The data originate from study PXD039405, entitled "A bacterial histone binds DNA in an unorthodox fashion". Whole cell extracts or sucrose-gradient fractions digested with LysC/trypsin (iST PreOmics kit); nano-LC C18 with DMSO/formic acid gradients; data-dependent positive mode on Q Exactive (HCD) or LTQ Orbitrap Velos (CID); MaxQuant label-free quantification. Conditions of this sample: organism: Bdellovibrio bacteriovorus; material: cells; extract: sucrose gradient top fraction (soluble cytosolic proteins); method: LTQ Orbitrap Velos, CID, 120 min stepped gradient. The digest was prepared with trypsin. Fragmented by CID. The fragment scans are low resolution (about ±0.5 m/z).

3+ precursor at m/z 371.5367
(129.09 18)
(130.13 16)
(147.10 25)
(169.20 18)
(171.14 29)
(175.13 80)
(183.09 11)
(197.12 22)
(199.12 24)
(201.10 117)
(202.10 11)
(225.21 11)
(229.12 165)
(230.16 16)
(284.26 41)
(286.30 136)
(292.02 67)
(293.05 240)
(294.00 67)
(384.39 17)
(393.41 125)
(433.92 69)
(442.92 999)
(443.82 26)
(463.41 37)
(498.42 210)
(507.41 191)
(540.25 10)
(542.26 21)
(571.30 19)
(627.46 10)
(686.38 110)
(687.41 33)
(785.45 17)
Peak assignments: y1 147.10 | y5 571.30 | y5++ 286.30 | y6 686.38 | y7 785.45 | y7++ 393.41 | y8++ 442.92 | y9++ 507.41 | b2 229.12 | b5 542.26 | y8-H2O++ 433.92 | y9-H2O++ 498.42 | a2 201.10 | y6 iso1 687.41
Peptide call: VEVVDSHTVK, very strong, 99%
Modified residues: none | Elemental formula: C48H81N13O17 | Calculated monoisotopic mass: 1111.5873 Da | Precursor mass error: +0.8 ppm | Share of listed intensity explained: 74% | Backbone bonds with an ion: 6 of 9 | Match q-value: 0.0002 | Residues whose order the peaks leave open: S6-V9